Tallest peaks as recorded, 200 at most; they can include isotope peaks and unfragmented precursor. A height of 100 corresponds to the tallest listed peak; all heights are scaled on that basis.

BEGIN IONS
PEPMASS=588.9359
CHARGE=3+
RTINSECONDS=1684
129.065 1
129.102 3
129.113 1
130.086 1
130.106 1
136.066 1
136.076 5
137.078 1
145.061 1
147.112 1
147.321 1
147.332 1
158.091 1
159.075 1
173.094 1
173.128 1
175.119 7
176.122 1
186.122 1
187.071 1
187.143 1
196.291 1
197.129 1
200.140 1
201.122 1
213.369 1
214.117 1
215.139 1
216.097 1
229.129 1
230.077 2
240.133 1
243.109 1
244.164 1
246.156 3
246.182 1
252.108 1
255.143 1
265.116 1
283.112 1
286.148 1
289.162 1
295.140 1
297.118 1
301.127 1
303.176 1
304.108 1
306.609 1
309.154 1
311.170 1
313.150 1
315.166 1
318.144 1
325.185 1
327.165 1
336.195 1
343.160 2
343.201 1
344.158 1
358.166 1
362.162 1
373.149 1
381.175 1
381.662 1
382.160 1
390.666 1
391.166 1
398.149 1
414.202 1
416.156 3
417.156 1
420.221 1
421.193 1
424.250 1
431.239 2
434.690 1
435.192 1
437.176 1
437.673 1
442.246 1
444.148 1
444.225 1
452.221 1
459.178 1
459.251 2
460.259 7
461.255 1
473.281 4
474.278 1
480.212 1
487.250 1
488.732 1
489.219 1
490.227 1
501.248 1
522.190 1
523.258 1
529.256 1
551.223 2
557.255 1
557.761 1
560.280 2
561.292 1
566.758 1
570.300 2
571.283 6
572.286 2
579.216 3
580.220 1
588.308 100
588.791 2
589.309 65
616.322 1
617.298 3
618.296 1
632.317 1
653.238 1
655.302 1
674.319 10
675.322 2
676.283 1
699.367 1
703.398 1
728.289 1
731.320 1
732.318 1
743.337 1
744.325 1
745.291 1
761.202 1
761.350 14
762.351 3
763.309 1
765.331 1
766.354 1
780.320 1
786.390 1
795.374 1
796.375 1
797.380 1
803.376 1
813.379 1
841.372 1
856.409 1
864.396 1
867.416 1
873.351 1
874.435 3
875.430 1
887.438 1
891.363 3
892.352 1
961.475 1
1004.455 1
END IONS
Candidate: YDHYPSQLSGGEQQR
Chance of being right: 0.99
Other possibilities: n/a
Modified residues: none
Matched intensity: 24%
Backbone bonds with an ion: 11 of 14
Observed mass: 1763.786 Da
Peaks accounted for:
m/z 761.350: y7+
m/z 674.319: y6+
m/z 175.119: y1+
m/z 136.076: imm. Y
m/z 762.351: y7+ iso1
m/z 617.298: y5+
m/z 579.216: b4+
m/z 416.156: b3+
m/z 891.363: b7+
m/z 874.435: y8+
m/z 675.322: y6+ iso1
m/z 431.239: y3+
m/z 560.280: y4+
m/z 551.223: a4+
m/z 580.220: b4+ iso1
m/z 158.091: y1-NH3+
m/z 745.291: b6-H2O+
m/z 743.337: y7-H2O+
m/z 313.150: int PSQ
m/z 744.325: y7-NH3+
m/z 303.176: y2+
m/z 414.202: y3-NH3+
m/z 301.127: int HY
m/z 201.122: int LS
m/z 873.351: b7-H2O+
m/z 437.673: b7-NH3++
m/z 129.113: imm. R
m/z 1004.455: b8+
m/z 159.075: int GE-CO
m/z 373.149: b6-H2O++
m/z 437.176: b7-H2O++
m/z 145.061: int SG
m/z 381.175: y7++
m/z 187.071: int GE
m/z 763.309: b6+
m/z 618.296: y5+ iso1
m/z 295.140: int PSQ-H2O
m/z 216.097: int SQ
m/z 309.154: y5++
m/z 176.122: y1+ iso1
m/z 417.156: b3+ iso1
m/z 398.149: b3-H2O+
m/z 315.166: int LSGG
m/z 173.128: int LS-CO
m/z 286.148: y2-NH3+
m/z 137.078: imm. Y iso1

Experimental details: Derived from Maribacter sp. MAR_2009_72. Proteolysis was carried out with trypsin. MS/MS on Q Exactive HF, fragmentation by HCD.